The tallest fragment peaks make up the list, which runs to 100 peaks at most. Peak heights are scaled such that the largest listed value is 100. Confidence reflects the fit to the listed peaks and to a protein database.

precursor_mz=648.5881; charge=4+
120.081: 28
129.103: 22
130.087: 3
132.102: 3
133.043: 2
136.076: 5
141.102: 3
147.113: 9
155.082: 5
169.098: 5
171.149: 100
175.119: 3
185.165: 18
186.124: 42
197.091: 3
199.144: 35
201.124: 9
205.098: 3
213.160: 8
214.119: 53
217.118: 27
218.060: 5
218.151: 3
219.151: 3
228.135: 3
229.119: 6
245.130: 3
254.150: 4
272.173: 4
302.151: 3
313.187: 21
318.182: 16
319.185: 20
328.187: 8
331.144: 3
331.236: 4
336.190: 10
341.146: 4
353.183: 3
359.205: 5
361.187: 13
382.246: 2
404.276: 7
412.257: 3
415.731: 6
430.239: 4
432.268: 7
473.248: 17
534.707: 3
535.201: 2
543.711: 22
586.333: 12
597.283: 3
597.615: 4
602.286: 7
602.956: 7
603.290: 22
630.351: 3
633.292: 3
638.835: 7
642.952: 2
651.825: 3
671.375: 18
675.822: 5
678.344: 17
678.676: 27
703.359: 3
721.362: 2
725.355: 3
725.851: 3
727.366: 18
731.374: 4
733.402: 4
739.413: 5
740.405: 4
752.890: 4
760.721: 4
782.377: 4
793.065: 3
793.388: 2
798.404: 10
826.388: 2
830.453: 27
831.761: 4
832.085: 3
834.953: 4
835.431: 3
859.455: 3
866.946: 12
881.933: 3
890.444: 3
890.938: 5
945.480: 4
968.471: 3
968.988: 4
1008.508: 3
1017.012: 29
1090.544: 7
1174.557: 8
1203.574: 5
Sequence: VVNVFPGVKDAYKGGDDPFLNSPR
Chance of being right: 0.99
Modifications: none; Calculated monoisotopic mass: 2590.3180 Da; Precursor mass error: +2.0 ppm; Intensity explained: 57%; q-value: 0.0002; Neutral mass: 2590.323 Da
Identified fragments: 120.08 (imm. F); 136.08 (imm. Y); 155.08 (internal PG); 171.15 (a2); 175.12 (y1); 186.12 (internal KG); 199.14 (b2); 214.12 (internal VN); 228.14 (internal LN); 245.13 (internal FP); 254.15 (internal PGV); 272.17 (y2); 302.15 (internal FPG); 313.19 (b3); 359.21 (y3); 361.19 (internal NVF); 382.25 (internal PGVK); 412.26 (b4); 415.73 (y7^2); 473.25 (y4); 586.33 (y5); 651.83 (y12^2); 678.34 (y19^3); 678.68 (y19^3 iso1); 727.37 (y20^3); 733.40 (y6); 798.40 (y22^3); 826.39 (y15^2); 830.45 (y7); 881.93 (y16-NH3^2); 890.44 (y16^2); 890.94 (y16^2 iso1); 945.48 (y8); 1017.01 (y19^2); 1090.54 (y20^2); 1174.56 (y11)

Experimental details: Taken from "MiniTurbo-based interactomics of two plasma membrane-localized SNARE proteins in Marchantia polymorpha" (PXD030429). Taxon: Marchantia polymorpha. Digestion was done with trypsin. Fragmentation was carried out by HCD, with Q Exactive as the instrument.